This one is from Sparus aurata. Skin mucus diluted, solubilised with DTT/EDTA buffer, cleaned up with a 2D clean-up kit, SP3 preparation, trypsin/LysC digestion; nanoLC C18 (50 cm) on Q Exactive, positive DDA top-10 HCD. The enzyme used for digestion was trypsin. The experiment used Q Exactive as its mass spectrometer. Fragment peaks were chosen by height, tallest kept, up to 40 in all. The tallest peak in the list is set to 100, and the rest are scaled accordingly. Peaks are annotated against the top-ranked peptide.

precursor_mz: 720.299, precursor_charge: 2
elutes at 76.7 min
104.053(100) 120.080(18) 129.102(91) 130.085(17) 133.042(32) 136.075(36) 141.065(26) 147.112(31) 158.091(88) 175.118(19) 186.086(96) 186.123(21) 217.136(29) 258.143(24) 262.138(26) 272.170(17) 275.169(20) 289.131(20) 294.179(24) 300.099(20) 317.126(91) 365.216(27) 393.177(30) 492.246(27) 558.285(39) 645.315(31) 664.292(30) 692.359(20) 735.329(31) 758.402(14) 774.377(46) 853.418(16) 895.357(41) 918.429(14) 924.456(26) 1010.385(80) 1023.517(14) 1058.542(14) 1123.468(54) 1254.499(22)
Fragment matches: 147.112 (y1) | 262.138 (y2) | 393.177 (y3) | 492.246 (y4) | 664.292 (y6) | 735.329 (y7) | 895.357 (y8) | 1010.385 (y9) | 1123.468 (y10) | 1254.499 (y11) | 186.086 (b2) | 317.126 (b3) | 129.102 (y1-H2O) | 130.085 (y1-NH3) | 300.099 (b3-NH3) | 158.091 (a2) | 289.131 (a3) | 104.053 (imm M) | 133.042 (imm C(cam))
Likeliest peptide: NAMLDC(cam)AGDVMDK (prob. 99%)
Calculated mass: 1438.5891 Da | Cleavages seen: 10 of 12 | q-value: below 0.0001 | Source protein: Talin 1 (TLN1, A0A671YKR0) | Position in protein: 1155-1167 | Stretches of unproven order: N1-A2, G8-D9
Likely interfering peptide: KVESC(cam)AVPPVAVC(cam)LSPADQK, charge 3, m/z 719.03; its peaks: 275.169 (y2) | 558.285 (y5) | 645.315 (y6) | 758.402 (y7) | 774.377 (b7) | 918.429 (y8)